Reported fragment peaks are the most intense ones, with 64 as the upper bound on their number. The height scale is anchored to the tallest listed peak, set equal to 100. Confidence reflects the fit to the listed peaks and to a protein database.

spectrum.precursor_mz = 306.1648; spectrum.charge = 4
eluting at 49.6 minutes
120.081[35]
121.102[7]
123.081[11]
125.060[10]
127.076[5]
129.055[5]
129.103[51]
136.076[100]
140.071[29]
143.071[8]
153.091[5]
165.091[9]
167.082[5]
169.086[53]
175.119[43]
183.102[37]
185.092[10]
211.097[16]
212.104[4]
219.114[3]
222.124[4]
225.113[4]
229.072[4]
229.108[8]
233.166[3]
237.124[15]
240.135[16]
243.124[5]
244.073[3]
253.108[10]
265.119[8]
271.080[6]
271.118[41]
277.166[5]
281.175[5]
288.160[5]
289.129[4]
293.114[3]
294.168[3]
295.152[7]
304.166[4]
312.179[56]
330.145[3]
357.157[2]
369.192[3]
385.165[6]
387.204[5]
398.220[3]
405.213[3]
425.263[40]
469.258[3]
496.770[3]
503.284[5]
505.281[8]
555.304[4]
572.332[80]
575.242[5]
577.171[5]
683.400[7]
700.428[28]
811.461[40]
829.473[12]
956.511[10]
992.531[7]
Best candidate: QTYEKFLHR
Match confidence: firm
Other candidates: -
Modifications: none
Calculated monoisotopic mass: 1220.6302 Da
Error: -0.1 ppm
Matched intensity: 53%
Precursor neutral mass: 1220.630 Da
Fragment annotation:
immonium F	120.08
immonium Y	136.08
y1	175.12
b2-H2O	212.10
internal TY-CO	237.12
internal TY	265.12
internal YE	293.11
y2-H2O	294.17
y2-NH3	295.15
y2	312.18
internal EKF-H2O	387.20
internal FLH	398.22
internal EKF	405.21
y3	425.26
y7^2	496.77
y4-NH3	555.30
y4	572.33
y5-NH3	683.40
y5	700.43
y6-H2O	811.46
y6	829.47
y7	992.53

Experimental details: This one is from Homo sapiens. Recorded for this sample: material: lung tumor tissue; clinical group: non-small cell lung carcinoma; extract: MHC class I immunoprecipitation (W6/32), eluted peptides. Take into account that no protease digestion was applied to these peptides. These spectra were measured on orbitrap.